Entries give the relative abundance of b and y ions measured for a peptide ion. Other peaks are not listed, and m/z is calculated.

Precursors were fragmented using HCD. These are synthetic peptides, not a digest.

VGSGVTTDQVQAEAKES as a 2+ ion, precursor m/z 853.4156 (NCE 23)
301.1506:50% b4
363.1874:62% y3
400.2191:75% b5
434.2245:75% y4
501.2667:12% b6
563.2672:38% y5
634.3043:62% y6
717.3414:25% b8
762.3629:50% y7
775.3707:25% y15²⁺
800.8943:100% b16²⁺
803.8814:25% y16²⁺
845.4000:38% b9
861.4312:25% y8
944.4683:38% b10
989.4898:25% y9
1072.5270:25% b11
1104.5167:38% y10
1143.5641:25% b12
1205.5645:50% y11
1272.6067:25% b13
1306.6121:100% y12
1343.6438:25% b14

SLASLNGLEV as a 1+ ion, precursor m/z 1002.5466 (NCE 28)
201.1234:51% b2
247.1288:17% y2
272.1605:56% b3
359.1925:73% b4
472.2766:45% b5
531.2773:62% y5
586.3195:63% b6
643.3409:100% b7
644.3614:37% y6
731.3934:21% y7
756.4250:63% b8
802.4305:25% y8
885.4677:49% b9

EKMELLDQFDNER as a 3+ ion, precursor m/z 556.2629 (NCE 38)
175.1190:63% y1
258.1448:18% b2
304.1616:13% y2
389.1853:13% b3
418.2045:84% y3
518.2279:6% b4
533.2314:100% y4
631.3120:14% b5
680.2998:83% y5
808.3584:20% y6
923.3854:27% y7

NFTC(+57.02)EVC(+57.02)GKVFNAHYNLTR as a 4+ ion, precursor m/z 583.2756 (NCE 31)
175.1190:15% y1
262.1186:29% b2
276.1666:5% y2
363.1663:6% b3
389.2507:6% y3
402.2116:24% y6²⁺
437.7301:9% y7²⁺
494.7516:6% y8²⁺
503.2936:24% y4
527.2648:20% y13³⁺
560.2876:27% y14³⁺
568.2858:24% y9²⁺
603.3018:29% y15³⁺
617.8200:25% y10²⁺
656.6453:94% y16³⁺
666.3569:65% y5
681.8675:12% y11²⁺
685.6452:4% b17³⁺
690.3279:100% y17³⁺
710.3782:51% y12²⁺
739.3507:6% y18³⁺
790.3936:80% y13²⁺
803.4158:31% y6
839.9277:38% y14²⁺
874.4530:13% y7
904.4490:48% y15²⁺
984.4644:9% y16²⁺
988.4959:14% y8
1135.5643:16% y9
1234.6327:11% y10

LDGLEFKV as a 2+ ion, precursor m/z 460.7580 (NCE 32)
118.0863:11% y1
229.1183:69% b2
246.1812:83% y2
286.1397:65% b3
393.2496:67% y3
399.2238:2% b4
522.2922:29% y4
528.2664:2% b5
635.3763:8% y5
692.3978:84% y6
807.4247:100% y7

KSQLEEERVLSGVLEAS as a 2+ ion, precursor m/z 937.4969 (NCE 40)
106.0499:70% y1
177.0870:40% y2
216.1343:50% b2
344.1928:33% b3
500.7565:50% b8²⁺
550.2908:30% b9²⁺
606.8328:13% b10²⁺
650.3488:20% b11²⁺
678.8595:100% b12²⁺
728.3937:43% b13²⁺
784.9358:20% b14²⁺
1000.5058:23% b8
1030.5891:30% y10
1159.6317:20% y11
1212.6583:23% b10
1288.6743:17% y12
1299.6903:33% b11
1356.7118:47% b12
1417.7169:23% y13

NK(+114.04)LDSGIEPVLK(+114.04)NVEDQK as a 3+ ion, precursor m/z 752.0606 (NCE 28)
147.1128:20% y1
275.1714:24% y2
357.1881:47% b2
390.1983:16% y3
470.2722:23% b3
486.2433:9% b8²⁺
487.7487:6% y7²⁺
519.2409:18% y4
534.7697:9% b9²⁺
544.2908:39% y8²⁺
584.3038:7% b10²⁺
585.2991:15% b4
618.3093:12% y5
642.3513:100% y10²⁺
672.3311:6% b5
706.8726:13% y11²⁺
729.3526:18% b6
732.3522:38% y6
791.9254:9% y13²⁺
835.4414:13% y14²⁺
842.4366:37% b7
868.4705:7% b14²⁺
892.9549:42% y15²⁺
949.4969:49% y16²⁺
971.4792:54% b8
974.4902:32% y7
990.5052:14% b16²⁺
1070.5658:10% y17²⁺
1087.5742:28% y8
1167.6005:15% b10
1280.6844:11% b11
1283.6954:31% y10

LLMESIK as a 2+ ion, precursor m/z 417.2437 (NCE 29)
147.1128:13% y1
227.1754:14% b2
260.1969:6% y2
347.2289:18% y3
476.2715:11% y4
607.3120:100% y5
720.3961:45% y6

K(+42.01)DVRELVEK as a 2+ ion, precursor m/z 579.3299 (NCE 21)
147.1128:45% y1
276.1554:43% y2
286.1397:27% b2
375.2238:9% y3
392.2216:6% b6²⁺
436.7636:100% y7²⁺
441.7558:8% b7²⁺
488.3079:12% y4
506.2771:19% b8²⁺
670.3519:12% b5
783.4359:19% b6
872.5200:18% y7
882.5043:71% b7
1011.5469:64% b8

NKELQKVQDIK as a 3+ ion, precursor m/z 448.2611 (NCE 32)
147.1128:51% y1
243.1452:3% b2
260.1969:100% y2
301.6790:1% y5²⁺
375.2238:23% y3
485.2718:27% b4
503.2824:47% y4
542.2933:3% b9²⁺
550.8192:3% y9²⁺
602.3508:45% y5
613.3304:3% b5
614.8666:13% y10²⁺
730.4457:4% y6
741.4254:9% b6
840.4938:4% b7
858.5043:2% y7
971.5884:3% y8
1083.5793:2% b9
1100.6310:1% y9

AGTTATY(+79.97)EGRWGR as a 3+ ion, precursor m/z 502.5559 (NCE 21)
129.0659:5% b2
230.1135:12% b3
316.1748:11% y5²⁺
331.1612:2% b4
402.1983:3% b5
503.2460:64% b6
552.7347:62% y8²⁺
588.2533:100% y9²⁺
638.7772:83% y10²⁺
689.3010:20% y11²⁺
717.8117:20% y12²⁺

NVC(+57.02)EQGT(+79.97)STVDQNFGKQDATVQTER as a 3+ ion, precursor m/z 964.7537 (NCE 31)
175.1190:42% y1
214.1186:92% b2
374.1493:84% b3
405.2092:34% y3
533.2678:65% y4
588.3044:23% y10²⁺
616.8151:32% y11²⁺
632.3362:38% y5
690.3493:27% y12²⁺
733.3839:51% y6
804.4210:57% y7
811.4001:57% y14²⁺
868.9136:92% y15²⁺
918.4478:79% y16²⁺
919.4479:90% y8
968.9716:88% y17²⁺
1012.4876:100% y18²⁺
1047.5065:91% y9
1131.5054:35% y20²⁺
1232.6229:70% y11
1340.0713:40% y23²⁺

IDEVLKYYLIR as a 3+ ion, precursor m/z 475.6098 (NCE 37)
175.1190:25% y1
229.1183:23% b2
288.2030:8% y2
358.1609:6% b3
401.2871:14% y3
428.2580:11% y6²⁺
457.2293:3% b4
484.8000:4% y7²⁺
534.3342:2% y8²⁺
564.3504:40% y4
569.3132:1% b9²⁺
598.8555:2% y9²⁺
656.3690:5% y10²⁺
727.4138:100% y5
855.5087:63% y6
968.5928:44% y7
1067.6611:7% y8